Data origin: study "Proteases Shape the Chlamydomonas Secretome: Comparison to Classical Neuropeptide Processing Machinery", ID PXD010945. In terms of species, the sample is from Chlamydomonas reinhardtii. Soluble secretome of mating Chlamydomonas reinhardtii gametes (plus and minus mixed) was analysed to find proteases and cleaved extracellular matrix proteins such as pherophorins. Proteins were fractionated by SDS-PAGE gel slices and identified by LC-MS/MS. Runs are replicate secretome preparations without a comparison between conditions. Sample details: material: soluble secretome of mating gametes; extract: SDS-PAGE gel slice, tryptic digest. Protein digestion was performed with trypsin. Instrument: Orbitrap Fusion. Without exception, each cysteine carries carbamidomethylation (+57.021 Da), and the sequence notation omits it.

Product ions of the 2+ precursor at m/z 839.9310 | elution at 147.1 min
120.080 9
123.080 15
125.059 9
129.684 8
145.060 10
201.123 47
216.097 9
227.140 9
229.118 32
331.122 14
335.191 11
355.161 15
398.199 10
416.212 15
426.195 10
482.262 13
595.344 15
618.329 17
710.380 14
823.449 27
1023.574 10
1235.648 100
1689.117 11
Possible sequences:
1. DLSGAPDSILDLFSTK (99%)
PTMs: none; Precursor mass error: +0.8 ppm; Bond coverage: 8 of 15; Protein match: CCT-theta (CHLRE_03g168450v5, A8IF08); Position in protein: 490-505; Organism: Chlamydomonas reinhardtii; Neutral mass: 1677.847 Da; Residues the ladder does not order: D1-L2, S3-A5, P6-D7, S8-I9, S14-K16
Annotation: 120.080 (imm(F)); 145.060 (int(SG)); 201.123 (a2); 216.097 (int(SGA)); 229.118 (b2); 335.191 (y3); 355.161 (b4-18); 426.195 (b5-18); 482.262 (y4); 595.344 (y5); 618.329 (y11(2+)); 710.380 (y6); 823.449 (y7); 1023.574 (y9); 1235.648 (y11)